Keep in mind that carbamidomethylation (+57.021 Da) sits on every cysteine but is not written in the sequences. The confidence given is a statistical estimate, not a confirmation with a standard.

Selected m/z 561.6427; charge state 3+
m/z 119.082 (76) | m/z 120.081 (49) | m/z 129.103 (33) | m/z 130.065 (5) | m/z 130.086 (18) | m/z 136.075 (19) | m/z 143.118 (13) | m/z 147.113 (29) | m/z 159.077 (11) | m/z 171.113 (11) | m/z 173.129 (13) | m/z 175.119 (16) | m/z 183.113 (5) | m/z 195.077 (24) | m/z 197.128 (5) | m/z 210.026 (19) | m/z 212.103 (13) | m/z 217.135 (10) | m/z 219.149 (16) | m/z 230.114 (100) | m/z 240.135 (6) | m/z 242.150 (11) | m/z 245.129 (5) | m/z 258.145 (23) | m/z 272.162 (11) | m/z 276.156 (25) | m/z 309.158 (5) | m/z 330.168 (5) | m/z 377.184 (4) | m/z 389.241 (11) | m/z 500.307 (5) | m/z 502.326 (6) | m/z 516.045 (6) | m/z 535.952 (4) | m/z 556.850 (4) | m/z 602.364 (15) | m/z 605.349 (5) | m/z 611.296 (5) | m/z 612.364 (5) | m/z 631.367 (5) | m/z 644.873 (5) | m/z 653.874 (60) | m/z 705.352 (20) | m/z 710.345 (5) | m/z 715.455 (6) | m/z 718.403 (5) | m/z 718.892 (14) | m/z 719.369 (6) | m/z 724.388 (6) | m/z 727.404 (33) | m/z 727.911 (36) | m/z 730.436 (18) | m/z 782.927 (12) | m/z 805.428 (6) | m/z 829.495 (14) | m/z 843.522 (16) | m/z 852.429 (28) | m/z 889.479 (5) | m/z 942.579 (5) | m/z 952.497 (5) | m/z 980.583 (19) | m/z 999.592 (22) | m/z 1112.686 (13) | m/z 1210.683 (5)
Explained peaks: immonium F (120.081), y(1)-H2O (129.103), y(1)-NH3 (130.086), y(1) (147.113), b(2)-H2O (212.103), internal FP-CO (217.135), b(2) (230.114), internal FP (245.129), y(2)-H2O (258.145), y(2) (276.156), b(3) (377.184), y(3) (389.241), y(4) (502.326), y(10)++ (605.349), y(5) (631.367), y(11)-H2O++ (644.873), y(11)++ (653.874), y(12)-H2O++ (718.403), y(12)-NH3++ (718.892), y(12)++ (727.404), y(12)++ M+1 (727.911), y(6) (730.436), y(13)-NH3++ (782.927), y(7) (843.522), y(8) (980.583)
Leading candidate: TQFPTQHLVELIEK 99%
PTMs: none | Formula: C77H123N19O23 | Calculated mass: 1681.9039 Da | Precursor mass error: +1.4 ppm | Order not shown by the fragments: T1-Q2, T5-Q6

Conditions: Digestion was done with trypsin. Acquisition instrument: Q Exactive.